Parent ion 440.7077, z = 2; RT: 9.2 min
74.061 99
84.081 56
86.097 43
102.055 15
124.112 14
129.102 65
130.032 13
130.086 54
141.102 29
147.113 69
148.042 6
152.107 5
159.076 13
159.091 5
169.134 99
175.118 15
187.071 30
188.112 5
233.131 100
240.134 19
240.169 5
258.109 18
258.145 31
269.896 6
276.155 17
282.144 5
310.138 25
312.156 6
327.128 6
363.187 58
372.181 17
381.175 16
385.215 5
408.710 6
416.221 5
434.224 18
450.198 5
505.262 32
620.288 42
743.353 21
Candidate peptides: {"M[Oxidation]IDAASEK": "99%"}
Molecular formula: C35H61N9O15S | Precursor mass error: +0.1 ppm | Matched intensity: 61% | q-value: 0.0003 | Order not fixed by the main ion series: M1-I2
Peaks accounted for:
84.081 immonium K-NH3
86.097 immonium L/I
102.055 immonium E
129.102 y1-H2O
130.086 y1-NH3
147.113 y1
159.076 int AS
187.071 int DA
233.131 a2
258.109 int DAA
258.145 y2-H2O
276.155 y2
312.156 b3-CH4SO
363.187 y3
408.710 parent-CH4SO++
434.224 y4
505.262 y5
620.288 y6

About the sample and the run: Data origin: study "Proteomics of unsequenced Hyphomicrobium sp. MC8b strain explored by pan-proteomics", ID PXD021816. Sample origin: Hyphomicrobium sp. MC8b. Conditions of this sample: strain: MC8b; material: cells; medium: mineral minimal medium; time: exponential phase; genome: PRJEB40967. Digest: trypsin. The experiment used Q Exactive HF as its mass spectrometer.